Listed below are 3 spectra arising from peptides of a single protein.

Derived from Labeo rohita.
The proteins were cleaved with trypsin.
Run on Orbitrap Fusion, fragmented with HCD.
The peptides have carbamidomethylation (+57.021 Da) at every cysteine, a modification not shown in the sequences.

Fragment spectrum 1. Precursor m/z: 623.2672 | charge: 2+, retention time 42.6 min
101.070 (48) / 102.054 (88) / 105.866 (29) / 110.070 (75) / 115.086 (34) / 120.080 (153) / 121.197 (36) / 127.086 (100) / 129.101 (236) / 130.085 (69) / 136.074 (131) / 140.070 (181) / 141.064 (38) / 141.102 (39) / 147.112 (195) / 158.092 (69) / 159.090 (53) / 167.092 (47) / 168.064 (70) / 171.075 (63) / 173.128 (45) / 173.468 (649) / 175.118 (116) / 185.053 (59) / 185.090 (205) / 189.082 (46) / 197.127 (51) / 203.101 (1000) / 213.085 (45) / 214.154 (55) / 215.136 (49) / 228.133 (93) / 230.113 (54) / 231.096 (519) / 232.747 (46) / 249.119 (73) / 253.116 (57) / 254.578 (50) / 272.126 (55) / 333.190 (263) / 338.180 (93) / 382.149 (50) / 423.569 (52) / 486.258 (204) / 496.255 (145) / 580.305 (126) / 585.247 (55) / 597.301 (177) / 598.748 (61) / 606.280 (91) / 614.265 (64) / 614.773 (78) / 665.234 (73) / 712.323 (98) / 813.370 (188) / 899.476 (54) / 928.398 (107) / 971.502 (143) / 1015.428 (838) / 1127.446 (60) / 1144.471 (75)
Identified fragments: 147.112 -> y1, 333.190 -> y2, 496.255 -> y3, 597.301 -> y4, 712.323 -> y5, 813.370 -> y6, 928.398 -> y7, 1015.428 -> y8, 1144.471 -> y9, 231.096 -> b2, 129.101 -> y1-H2O, 130.085 -> y1-NH3, 1127.446 -> y9-NH3, 213.085 -> b2-H2O, 203.101 -> a2, 102.054 -> Imm-E, 136.074 -> Imm-Y, 159.090 -> Imm-W
Proposed peptides: {"TESDTDTYWK": 0.99}

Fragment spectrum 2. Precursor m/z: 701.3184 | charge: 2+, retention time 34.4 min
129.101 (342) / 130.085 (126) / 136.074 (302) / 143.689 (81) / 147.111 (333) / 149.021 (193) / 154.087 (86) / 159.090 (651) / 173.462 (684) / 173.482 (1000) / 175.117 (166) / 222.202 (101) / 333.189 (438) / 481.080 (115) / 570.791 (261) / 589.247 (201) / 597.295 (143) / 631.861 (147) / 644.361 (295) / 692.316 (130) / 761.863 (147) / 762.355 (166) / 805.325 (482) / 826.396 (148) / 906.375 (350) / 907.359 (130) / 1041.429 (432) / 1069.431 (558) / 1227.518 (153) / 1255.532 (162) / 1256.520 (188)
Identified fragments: 147.111 -> y1, 333.189 -> y2, 597.295 -> y4, 589.247 -> b5, 805.325 -> b7, 906.375 -> b8, 1069.431 -> b9, 1255.532 -> b10, 129.101 -> y1-H2O, 130.085 -> y1-NH3, 1227.518 -> y10-H2O, 692.316 -> prec-H2O^2+, 136.074 -> Imm-Y, 159.090 -> Imm-W
Proposed peptides: {"RTESDTDTYWK": 0.99}

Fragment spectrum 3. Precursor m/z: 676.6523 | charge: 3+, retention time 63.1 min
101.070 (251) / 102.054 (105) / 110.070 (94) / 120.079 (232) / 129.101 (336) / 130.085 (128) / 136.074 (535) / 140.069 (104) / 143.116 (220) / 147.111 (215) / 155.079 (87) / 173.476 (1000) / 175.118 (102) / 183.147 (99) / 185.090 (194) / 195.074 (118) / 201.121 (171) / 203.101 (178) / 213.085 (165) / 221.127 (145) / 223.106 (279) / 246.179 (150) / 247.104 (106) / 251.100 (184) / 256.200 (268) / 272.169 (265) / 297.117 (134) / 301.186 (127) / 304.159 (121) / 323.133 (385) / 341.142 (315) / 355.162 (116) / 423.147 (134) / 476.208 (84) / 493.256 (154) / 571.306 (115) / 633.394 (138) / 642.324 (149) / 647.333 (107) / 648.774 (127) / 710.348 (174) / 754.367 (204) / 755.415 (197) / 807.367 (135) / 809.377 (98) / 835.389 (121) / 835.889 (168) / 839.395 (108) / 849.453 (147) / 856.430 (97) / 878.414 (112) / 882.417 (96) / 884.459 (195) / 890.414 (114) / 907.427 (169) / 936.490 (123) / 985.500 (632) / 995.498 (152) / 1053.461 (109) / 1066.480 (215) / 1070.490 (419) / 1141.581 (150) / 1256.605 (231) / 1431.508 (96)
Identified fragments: 147.111 -> y1, 246.179 -> y2, 642.324 -> y5, 755.415 -> y6, 884.459 -> y7, 985.500 -> y8, 493.256 -> y8^2+, 1141.581 -> y10, 571.306 -> y10^2+, 1256.605 -> y11, 710.348 -> y12^2+, 835.389 -> y14^2+, 129.101 -> y1-H2O, 130.085 -> y1-NH3, 890.414 -> y15-H2O^2+, 213.085 -> b2-H2O, 341.142 -> b3-H2O, 102.054 -> a1, 203.101 -> a2, 423.147 -> internal SYDG, 101.070 -> Imm-Q, 110.070 -> Imm-H, 136.074 -> Imm-Y, 835.889 -> y14^2+ isotope
Proposed peptides: {"ETQYSYDGVTELCHVVK": 0.99}

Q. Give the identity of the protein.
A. Saxitoxin and tetrodotoxin-binding 1-like protein (ROHU_029516, A0A498M5Q0).

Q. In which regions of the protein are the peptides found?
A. RTESDTDTYWK (151-161), TESDTDTYWK (152-161), ETQYSYDGVTELCHVVK (171-187).

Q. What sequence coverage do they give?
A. Of 202 residues, they cover 28 (14%).